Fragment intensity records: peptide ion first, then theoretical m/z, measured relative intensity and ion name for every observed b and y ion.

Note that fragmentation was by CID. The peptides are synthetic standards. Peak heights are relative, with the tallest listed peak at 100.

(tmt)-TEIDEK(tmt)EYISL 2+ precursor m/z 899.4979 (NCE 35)
331.218 3 b1
460.260 9 b2
555.816 2 y7^2
573.345 5 b3
587.840 6 b6^2
652.361 43 b7^2
669.871 3 y9^2
688.371 41 b4
733.893 96 b8^2
790.435 100 b9^2
817.414 9 b5
833.951 30 b10^2
981.582 9 y6
1110.624 27 y7
1225.651 7 y8
1303.715 1 b7
1338.735 7 y9
1467.778 4 y10

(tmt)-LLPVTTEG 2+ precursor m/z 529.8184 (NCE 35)
205.082 25 y2
306.130 38 y3
343.254 50 b1
407.177 38 y4
456.338 75 b2
506.246 62 y5
603.298 62 y6
652.460 100 b4
716.383 75 y7
753.507 100 b5
854.555 100 b6

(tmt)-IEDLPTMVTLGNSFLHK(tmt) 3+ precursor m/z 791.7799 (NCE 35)
257.171 10 y2^2
313.713 8 y3^2
343.254 13 b1
376.276 77 y1
387.247 10 y4^2
430.763 8 y5^2
472.297 10 b2
487.785 10 y6^2
513.335 97 y2
516.295 26 y7^2
572.837 21 y8^2
587.324 62 b3
623.361 28 y9^2
626.419 69 y3
672.896 18 y10^2
700.408 74 b4
738.416 26 y11^2
773.487 100 y4
797.461 5 b5
837.466 23 y13^2
860.519 28 y5
894.008 18 y14^2
898.508 38 b6
951.521 10 y15^2
974.562 31 y6
999.532 54 b16^2
1016.043 18 y16^2
1029.549 36 b7
1031.583 69 y7
1128.617 33 b8
1144.668 18 y8
1229.665 15 b9
1245.715 13 y9
1342.749 10 b10
1344.784 5 y10
1399.770 5 b11

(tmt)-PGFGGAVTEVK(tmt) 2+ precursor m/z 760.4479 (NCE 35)
327.223 2 b1
376.276 77 y1
384.244 26 b2
475.344 79 y2
531.313 50 b3
588.334 34 b4
604.387 28 y3
645.356 29 b5
705.434 69 y4
716.393 66 b6
804.503 43 y5
815.461 63 b7
875.540 19 y6
916.509 27 b8
932.561 40 y7
989.583 96 y8
1045.552 100 b9
1136.651 24 y9
1144.620 60 b10
1193.673 16 y10

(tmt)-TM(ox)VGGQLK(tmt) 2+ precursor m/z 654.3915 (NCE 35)
331.218 36 b1
337.724 1 y4^2
376.276 88 y1
415.768 4 y6^2
478.253 33 b2
489.360 35 y2
577.322 64 b3
617.418 21 y3
634.343 23 b4
674.440 32 y4
691.365 12 b5
731.461 100 y5
819.423 30 b6
830.530 42 y6
932.507 41 b7
977.565 32 y7

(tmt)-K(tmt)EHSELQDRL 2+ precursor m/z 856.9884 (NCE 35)
288.203 37 y2
387.211 7 y6^2
531.289 19 y4
587.428 26 b1
644.373 52 y5
655.877 15 b7^2
713.391 67 b8^2
716.471 56 b2
773.415 48 y6
791.441 100 b9^2
940.562 11 b4
997.506 52 y8
1069.604 26 b5
1126.549 22 y9
1182.688 11 b6
1310.747 4 b7
1425.774 81 b8

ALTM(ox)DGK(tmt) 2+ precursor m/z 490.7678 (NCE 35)
185.128 3 b2
286.176 6 b3
348.183 11 y4^2
376.276 12 y1
398.707 100 y5^2
433.212 30 b4
455.249 7 y6^2
548.238 40 b5
605.260 2 b6
695.360 14 y4
796.407 6 y5

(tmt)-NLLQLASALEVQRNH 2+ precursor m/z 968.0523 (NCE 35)
344.213 18 b1
426.221 5 y3
457.297 21 b2
483.759 2 y8^2
527.275 2 y9^2
554.279 8 y4
562.794 3 y10^2
570.381 23 b3
619.336 1 y11^2
653.348 18 y5
683.365 5 y12^2
698.440 52 b4
739.907 4 y13^2
782.390 17 y6
796.449 6 y14^2
811.524 51 b5
833.496 67 b13^2
882.561 49 b6
890.518 100 b14^2
895.474 22 y7
1040.630 9 b8
1053.544 26 y9
1124.581 32 y10
1153.714 16 b9
1237.665 18 y11
1282.757 20 b10
1365.723 21 y12
1381.825 8 b11
1478.807 10 y13
1509.884 5 b12
1591.891 8 y14
1665.985 3 b13
1780.028 15 b14

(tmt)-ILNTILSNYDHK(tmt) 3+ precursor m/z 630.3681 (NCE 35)
257.171 33 y2^2
314.684 8 y3^2
343.254 8 b1
376.276 51 y1
396.216 12 y4^2
453.238 12 y5^2
456.338 8 b2
496.754 34 y6^2
513.335 100 y2
553.296 19 y7^2
570.381 11 b3
609.838 14 y8^2
660.361 2 y9^2
671.429 55 b4
717.383 4 y10^2
757.414 24 b11^2
773.925 10 y11^2
784.513 65 b5
791.425 20 y4
897.597 36 b6
905.468 12 y5
984.629 12 b7
992.500 19 y6
1098.672 11 b8
1105.584 10 y7
1261.735 4 b9
1376.762 13 b10

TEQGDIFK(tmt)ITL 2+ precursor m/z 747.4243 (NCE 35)
231.098 1 b2
233.150 1 y2
346.234 2 y3
359.156 4 b3
531.205 6 b5
539.839 2 y7^2
568.350 4 y8^2
574.811 29 b8^2
631.353 78 b9^2
632.379 45 y9^2
644.289 13 b6
681.877 100 b10^2
696.900 1 y10^2
703.492 18 y4
791.357 6 b7
850.560 28 y5
963.644 6 y6
1078.671 1 y7
1135.692 6 y8
1148.615 10 b8
1261.699 5 b9
1263.751 2 y9

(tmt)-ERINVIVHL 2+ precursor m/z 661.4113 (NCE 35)
269.161 19 y2
359.213 2 b1
368.229 5 y3
421.258 2 b5^2
477.800 14 b6^2
481.313 3 y4
482.309 1 y8^2
515.314 2 b2
527.335 43 b7^2
580.382 1 y5
595.864 100 b8^2
628.398 4 b3
694.425 1 y6
742.441 2 b4
841.509 5 b5
954.593 18 b6
963.610 2 y8
1053.662 63 b7